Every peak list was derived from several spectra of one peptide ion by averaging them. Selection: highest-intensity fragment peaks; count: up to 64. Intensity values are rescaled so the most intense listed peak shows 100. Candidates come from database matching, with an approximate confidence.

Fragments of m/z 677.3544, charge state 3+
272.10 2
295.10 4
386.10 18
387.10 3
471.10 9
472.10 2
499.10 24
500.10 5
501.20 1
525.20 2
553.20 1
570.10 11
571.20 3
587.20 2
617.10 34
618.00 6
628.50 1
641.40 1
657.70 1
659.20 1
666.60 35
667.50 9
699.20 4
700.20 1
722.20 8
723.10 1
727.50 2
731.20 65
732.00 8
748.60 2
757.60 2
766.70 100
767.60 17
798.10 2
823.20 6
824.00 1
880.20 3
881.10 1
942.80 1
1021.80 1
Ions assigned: 766.70 -> y14 2+, 731.20 -> y13 2+, 666.60 -> y12 2+, 617.10 -> y11 2+, 499.10 -> b4, 386.10 -> b3, 570.10 -> b5, 471.10 -> a4, 823.20 -> y15 2+, 500.10 -> b4 isotope, 699.20 -> b6, 880.20 -> y16 2+, 387.10 -> b3 isotope, 571.20 -> b5 isotope, 798.10 -> b7, 727.50 -> y6, 700.20 -> b6 isotope
Putative peptide: E[Glu->pyro-Glu]C[Carbamidomethyl]NLAEVPTHAVVVRPEK
Certainty: 0.99
PTMs: cyclisation to pyroglutamate on E1 and carbamidomethylation on C2
Calculated monoisotopic mass: 2029.0415 Da
Intensity explained: 81%
Protein: Ovotransferrin (P02789)
Protein's organism: Gallus gallus
Order taken from the database: E1-C2, P8-V12, V13-K18

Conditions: The sample originates from Gallus gallus. Spectra were acquired by CID fragmentation. Low-resolution MS/MS; allow 0.5 m/z on fragment masses.